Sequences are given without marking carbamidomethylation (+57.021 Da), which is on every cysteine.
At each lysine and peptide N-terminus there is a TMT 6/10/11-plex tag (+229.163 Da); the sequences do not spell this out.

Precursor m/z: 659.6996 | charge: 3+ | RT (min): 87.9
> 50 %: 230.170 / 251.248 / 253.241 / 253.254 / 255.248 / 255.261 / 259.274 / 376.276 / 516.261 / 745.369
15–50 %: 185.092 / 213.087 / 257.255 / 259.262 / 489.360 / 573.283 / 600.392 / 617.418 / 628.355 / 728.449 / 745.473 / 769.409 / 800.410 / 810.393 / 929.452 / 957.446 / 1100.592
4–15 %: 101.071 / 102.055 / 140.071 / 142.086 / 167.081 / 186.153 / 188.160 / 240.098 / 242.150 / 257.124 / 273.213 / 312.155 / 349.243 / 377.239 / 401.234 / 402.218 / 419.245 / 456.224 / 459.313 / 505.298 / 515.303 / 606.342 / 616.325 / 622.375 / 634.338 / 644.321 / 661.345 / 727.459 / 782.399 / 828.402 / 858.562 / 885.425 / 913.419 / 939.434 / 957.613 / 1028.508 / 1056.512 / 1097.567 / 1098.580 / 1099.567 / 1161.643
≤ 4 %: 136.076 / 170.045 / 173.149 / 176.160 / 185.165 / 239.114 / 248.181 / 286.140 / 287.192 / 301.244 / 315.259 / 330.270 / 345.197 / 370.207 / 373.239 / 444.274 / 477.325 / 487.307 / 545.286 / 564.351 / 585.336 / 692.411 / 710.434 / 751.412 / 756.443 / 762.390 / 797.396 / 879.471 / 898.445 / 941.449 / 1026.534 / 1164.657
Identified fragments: y1 +K 376.28, y2 +L 489.36, y3 +Q 617.42, y4 +Q 745.47, y4(2+) 373.24, y5 +I 858.56, b1 +G 287.19, b2 +N 401.23, y3-NH3 600.39, y4-NH3 728.45, immonium Q 101.07, immonium E 102.06, intact tag 230.17
Interpretation: GNNGAM(ox)TEVIQQLK
P(correct): 0.99
Mods: oxidation on M6; Formula: C78[13C]8H147N21[15N]2O27S; Monoisotopic mass: 1976.0767 Da; Precursor error: +0.2 ppm; Bond coverage: 7 of 13; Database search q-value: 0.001; Measured neutral mass: 1976.077 Da; Stretches of unproven order: N3-V9
Probable second peptide in the scan: DGLIQSTK/2 at m/z 660.40, with b2 402.22, y2 477.33, b3 515.30, y3 564.35, y4 692.41, b5 756.44

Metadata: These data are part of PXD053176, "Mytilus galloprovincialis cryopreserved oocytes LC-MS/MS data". Derived from Mytilus galloprovincialis. Sample details: material: oocytes; multiplexed conditions: seawater control, DMSO 1.5 M, ethylene glycol 1.5 M, each cryoprotectant with flash freezing or monitored slow freezing; fraction: 4. Protein digestion was performed with trypsin. The instrument in this experiment was LTQ Orbitrap Elite.